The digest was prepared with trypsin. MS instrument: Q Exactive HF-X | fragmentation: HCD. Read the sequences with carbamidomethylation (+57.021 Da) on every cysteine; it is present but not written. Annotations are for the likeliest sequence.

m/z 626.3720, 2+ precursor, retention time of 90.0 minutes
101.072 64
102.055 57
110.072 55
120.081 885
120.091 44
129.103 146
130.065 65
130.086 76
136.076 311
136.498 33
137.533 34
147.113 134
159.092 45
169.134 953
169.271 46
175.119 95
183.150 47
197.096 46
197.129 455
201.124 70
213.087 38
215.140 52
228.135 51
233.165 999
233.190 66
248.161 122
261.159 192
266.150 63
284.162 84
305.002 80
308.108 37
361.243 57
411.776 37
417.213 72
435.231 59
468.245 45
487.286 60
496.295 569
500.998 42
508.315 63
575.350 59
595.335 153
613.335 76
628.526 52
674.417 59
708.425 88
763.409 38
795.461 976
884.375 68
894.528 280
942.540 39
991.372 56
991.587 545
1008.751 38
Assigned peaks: 147.113 = y1+ +K, 248.161 = y2+ +T, 361.243 = y3+ +L, 508.315 = y4+ +F, 595.335 = y5+ +S, 708.425 = y6+ +L, 795.461 = y7+ +S, 894.528 = y8+ +V, 991.587 = y9+ +P, 496.295 = y9++, 261.159 = b2+ +FI, 129.103 = y1-H2O+, 130.086 = y1-NH3+, 487.286 = y9-H2O++, 233.165 = a2+, 169.134 = internal PV-CO, 197.129 = internal PV, 201.124 = internal SL, 215.140 = internal LT, 266.150 = internal PVS-H2O, 284.162 = internal PVS, 120.081 = imm F
Proposed sequence: FIPVSLSFLTK
Certainty: very high, 99%
PTMs: none
Elemental formula: C62H98N12O15
Calculated monoisotopic mass: 1250.7275 Da
Precursor mass error: +1.6 ppm
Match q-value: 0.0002
Measured neutral mass: 1250.729 Da
Order not shown by the fragments: F1-I2